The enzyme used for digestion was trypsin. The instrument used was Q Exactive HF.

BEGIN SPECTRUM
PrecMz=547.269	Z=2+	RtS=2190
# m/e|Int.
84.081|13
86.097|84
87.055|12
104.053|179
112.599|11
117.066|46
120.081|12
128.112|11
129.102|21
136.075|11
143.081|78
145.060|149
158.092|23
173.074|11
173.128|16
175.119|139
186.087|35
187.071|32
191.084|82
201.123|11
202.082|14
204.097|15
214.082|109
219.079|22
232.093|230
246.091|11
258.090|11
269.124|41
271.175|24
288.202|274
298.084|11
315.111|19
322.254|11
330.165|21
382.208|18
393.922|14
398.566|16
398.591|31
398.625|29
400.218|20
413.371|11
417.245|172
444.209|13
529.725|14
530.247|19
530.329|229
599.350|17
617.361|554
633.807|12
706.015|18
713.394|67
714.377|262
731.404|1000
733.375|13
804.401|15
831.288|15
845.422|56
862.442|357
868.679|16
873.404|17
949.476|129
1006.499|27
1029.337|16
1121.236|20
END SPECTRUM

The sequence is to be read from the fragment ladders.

Precursor at m/z 547.269 and 2+, hence neutral mass 1092.523 Da.

Stepping through the y ions from the C-terminus, beginning from water plus a proton (19.018):
y1 175.119: +156.101 = R
y2 288.202: +113.083 = L/I
y3 417.245: +129.043 = E
y4 530.329: +113.084 = L/I
y5 617.361: +87.032 = S
y6 731.404: +114.043 = N
y7 862.442: +131.038 = M
y8 949.476: +87.034 = S
y9 1006.499: +57.023 = G
Gap between the last y ion and the whole peptide (MH+): 87.03 = S

Start at 1.007 (a proton) and follow the b series from the N-terminus:
b2 145.060: +144.053 = tentatively G + S, order unknown
b3 232.093: +87.033 = S

For the matched peptide, SGSMNSIELR, the calculated mass is 1092.523 Da. The mass differences alone cannot distinguish L from I.

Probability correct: 0.99
Fragment ions: y6 731.404, y5 617.361, y7 862.442, y2 288.202, y6-17 714.377, b3 232.093, y4 530.329, M immonium 104.053, y3 417.245, b2 145.060, y1 175.119, y8 949.476, b3-18 214.082, L/I immonium 86.097, internal SM-28 191.084, y6-18 713.394, y7-17 845.422, a2 117.066, y9 1006.499, y2-17 271.175, y1-17 158.092, internal SM 219.079, internal SIE 330.165, y3-17 400.218, y5-18 599.350, internal SI-28 173.128, a3 204.097, internal NS 202.082, internal NSIE 444.209, N immonium 87.055, internal SI 201.123, internal MN 246.091